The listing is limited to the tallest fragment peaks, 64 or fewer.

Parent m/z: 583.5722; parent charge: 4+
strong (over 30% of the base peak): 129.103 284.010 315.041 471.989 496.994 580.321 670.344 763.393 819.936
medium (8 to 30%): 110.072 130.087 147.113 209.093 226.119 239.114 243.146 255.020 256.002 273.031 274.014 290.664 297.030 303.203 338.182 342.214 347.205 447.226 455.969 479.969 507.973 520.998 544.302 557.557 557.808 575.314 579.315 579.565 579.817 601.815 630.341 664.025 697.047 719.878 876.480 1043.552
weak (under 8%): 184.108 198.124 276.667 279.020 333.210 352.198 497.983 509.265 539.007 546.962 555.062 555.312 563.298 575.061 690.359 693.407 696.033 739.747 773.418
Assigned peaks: y1 at 147.113 | y3 at 303.203 | y7 at 773.418 | y10²⁺ at 544.302 | y11²⁺ at 601.815 | y12²⁺ at 670.344 | y13²⁺ at 719.878 | y14²⁺ at 763.393 | y14³⁺ at 509.265 | y15²⁺ at 819.936 | y15³⁺ at 546.962 | y16²⁺ at 876.480 | y17³⁺ at 630.341 | y18³⁺ at 664.025 | y19³⁺ at 697.047 | y20³⁺ at 739.747 | y20⁴⁺ at 555.062 | b2 at 243.146 | b3 at 342.214 | b5 at 580.321 | b5²⁺ at 290.664 | b6 at 693.407 | b6²⁺ at 347.205 | b19²⁺ at 1043.552 | b19³⁺ at 696.033 | y1-H2O at 129.103 | y1-NH3 at 130.087 | b2-NH3 at 226.119 | b5-NH3 at 563.298 | precursor-NH3⁴⁺ at 579.315 | int. TH at 239.114 | int. VTH at 338.182 | int. THI at 352.198 | immonium H at 110.072 | y20⁴⁺ isotope at 555.312 | precursor-NH3⁴⁺ isotope at 579.565 | precursor-NH3⁴⁺ 2nd isotope at 579.817
Candidates:
- NKVTHILSVHDSARPMLEGVK 0.99
Modifications: none
Calculated monoisotopic mass: 2330.2529 Da
Precursor mass error: +2.9 ppm
Matched intensity: 58%
Taxon: Homo sapiens
Observed mass: 2330.260 Da
Residues the ladder does not order: S12-R14, P15-E18

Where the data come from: This sample is of Homo sapiens origin. Protein cleavage by trypsin. Dissociation method: HCD.